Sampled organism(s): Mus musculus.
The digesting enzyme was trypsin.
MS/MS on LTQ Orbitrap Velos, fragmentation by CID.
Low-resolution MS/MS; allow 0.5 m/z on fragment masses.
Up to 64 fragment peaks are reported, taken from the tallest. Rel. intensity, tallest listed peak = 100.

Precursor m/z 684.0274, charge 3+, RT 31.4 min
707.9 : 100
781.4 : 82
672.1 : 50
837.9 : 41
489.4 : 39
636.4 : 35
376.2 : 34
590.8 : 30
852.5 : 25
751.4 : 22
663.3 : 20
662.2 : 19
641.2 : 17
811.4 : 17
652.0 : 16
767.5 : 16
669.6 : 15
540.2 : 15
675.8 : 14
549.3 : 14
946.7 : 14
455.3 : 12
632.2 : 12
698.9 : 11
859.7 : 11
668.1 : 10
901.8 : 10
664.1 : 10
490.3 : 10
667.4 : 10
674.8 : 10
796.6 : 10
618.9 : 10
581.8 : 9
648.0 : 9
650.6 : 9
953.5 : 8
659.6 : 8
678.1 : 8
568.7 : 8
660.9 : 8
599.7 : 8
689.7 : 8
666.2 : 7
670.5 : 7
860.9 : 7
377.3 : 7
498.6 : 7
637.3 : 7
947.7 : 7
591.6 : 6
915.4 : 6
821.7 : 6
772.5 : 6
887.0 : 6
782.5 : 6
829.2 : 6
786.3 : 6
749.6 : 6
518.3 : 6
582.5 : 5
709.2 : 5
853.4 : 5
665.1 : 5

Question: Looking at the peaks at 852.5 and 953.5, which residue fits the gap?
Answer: The two peaks differ by 101.0; this matches threonine (T), residue mass 101.0.

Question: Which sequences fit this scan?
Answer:
#1 [TMT6plex]-RDMGGYSTTTDFIK[TMT6plex] (confidence 0.99)

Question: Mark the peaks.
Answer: 376.2 -> y1, 377.3 -> y1 isotope, 455.3 -> b6(2+), 489.4 -> y2, 490.3 -> y2 isotope, 540.2 -> b8-18(2+), 549.3 -> b8(2+), 590.8 -> b9-18(2+), 599.7 -> b9(2+), 636.4 -> y3, 637.3 -> y3 isotope, 650.6 -> b10(2+), 678.1 -> parent-18(3+), 698.9 -> b11-18(2+), 707.9 -> b11(2+), 751.4 -> y4, 781.4 -> b12(2+), 837.9 -> b13(2+), 852.5 -> y5, 853.4 -> y5 isotope, 953.5 -> y6

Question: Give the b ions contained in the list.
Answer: b6, b8, b9, b10, b11, b12 and b13.

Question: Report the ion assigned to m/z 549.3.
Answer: m/z 549.3 represents b8(2+), namely the first 8 residues (RDMGGYST), charge 2+.

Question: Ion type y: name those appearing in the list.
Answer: y1, y2, y3, y4, y5 and y6.

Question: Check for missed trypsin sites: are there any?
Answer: Cleavage was missed after R1, for a total of 1.